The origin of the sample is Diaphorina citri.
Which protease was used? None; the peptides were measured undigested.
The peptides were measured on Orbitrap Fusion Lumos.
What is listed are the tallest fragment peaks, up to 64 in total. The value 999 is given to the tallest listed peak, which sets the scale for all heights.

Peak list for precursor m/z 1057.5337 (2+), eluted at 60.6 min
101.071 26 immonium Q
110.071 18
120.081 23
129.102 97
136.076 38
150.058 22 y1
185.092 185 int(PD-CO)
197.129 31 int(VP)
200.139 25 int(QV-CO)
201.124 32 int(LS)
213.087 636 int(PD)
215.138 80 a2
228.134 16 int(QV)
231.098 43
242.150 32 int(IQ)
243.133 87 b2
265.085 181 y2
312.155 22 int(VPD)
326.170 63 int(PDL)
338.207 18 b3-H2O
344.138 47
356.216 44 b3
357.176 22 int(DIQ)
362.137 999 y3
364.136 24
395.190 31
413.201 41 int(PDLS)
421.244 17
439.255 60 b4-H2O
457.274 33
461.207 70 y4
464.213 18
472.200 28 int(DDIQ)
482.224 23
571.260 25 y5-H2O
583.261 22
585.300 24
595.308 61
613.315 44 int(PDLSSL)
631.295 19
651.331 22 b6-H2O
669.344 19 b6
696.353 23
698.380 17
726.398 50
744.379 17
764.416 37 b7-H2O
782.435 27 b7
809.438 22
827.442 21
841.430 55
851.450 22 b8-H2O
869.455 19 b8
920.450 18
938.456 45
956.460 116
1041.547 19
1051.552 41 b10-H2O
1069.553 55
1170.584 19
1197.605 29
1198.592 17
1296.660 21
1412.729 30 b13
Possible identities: {"ELLTPDLSSLLDDIQVPDM": "confident"}
Molecular formula: C92H152N20O34S | Calculated mass: 2113.0501 Da | Precursor error: +1.3 ppm | Intensity explained: 74% | Cleavages seen: 10 of 18 | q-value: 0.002